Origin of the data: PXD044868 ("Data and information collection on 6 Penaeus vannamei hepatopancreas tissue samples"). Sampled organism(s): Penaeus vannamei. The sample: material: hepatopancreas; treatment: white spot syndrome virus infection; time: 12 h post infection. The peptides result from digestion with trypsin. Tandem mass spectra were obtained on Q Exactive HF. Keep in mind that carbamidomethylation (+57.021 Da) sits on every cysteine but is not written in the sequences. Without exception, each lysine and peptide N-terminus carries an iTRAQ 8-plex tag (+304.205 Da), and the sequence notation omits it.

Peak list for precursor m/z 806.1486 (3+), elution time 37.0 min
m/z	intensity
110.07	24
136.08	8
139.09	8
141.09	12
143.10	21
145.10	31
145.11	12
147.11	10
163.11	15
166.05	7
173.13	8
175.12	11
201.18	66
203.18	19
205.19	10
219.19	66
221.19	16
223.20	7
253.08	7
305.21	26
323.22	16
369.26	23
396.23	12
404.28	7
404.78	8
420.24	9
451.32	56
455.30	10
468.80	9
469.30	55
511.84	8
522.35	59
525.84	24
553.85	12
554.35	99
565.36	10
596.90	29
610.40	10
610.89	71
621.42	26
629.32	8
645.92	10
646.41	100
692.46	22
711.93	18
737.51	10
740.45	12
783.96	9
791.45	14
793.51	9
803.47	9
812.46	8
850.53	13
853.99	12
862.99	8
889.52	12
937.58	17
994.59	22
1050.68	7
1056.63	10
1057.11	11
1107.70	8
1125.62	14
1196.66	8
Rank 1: KAEIGIAMGSGTAVAK, 0.99
Modifications: only the fixed ones
Error: -2.0 ppm
Backbone bonds with an ion: 15 of 15
Observed mass: 2415.424 Da
Order taken from the database: none
Annotated peaks:
305.21,intact tag
369.26,b1(2+)
404.78,b2(2+)
451.32,y1
469.30,b3(2+)
522.35,y2
525.84,b4(2+)
554.35,b5(2+)
610.89,b6(2+)
621.42,y3
646.41,b7(2+)
692.46,y4
711.93,b8(2+)
737.51,b1
740.45,b9(2+)
783.96,b10(2+)
793.51,y5
850.53,y6
853.99,b12-H2O(2+)
862.99,b12(2+)
937.58,b3
994.59,y8
1050.68,b4
1107.70,b5
1125.62,y9
1196.66,y10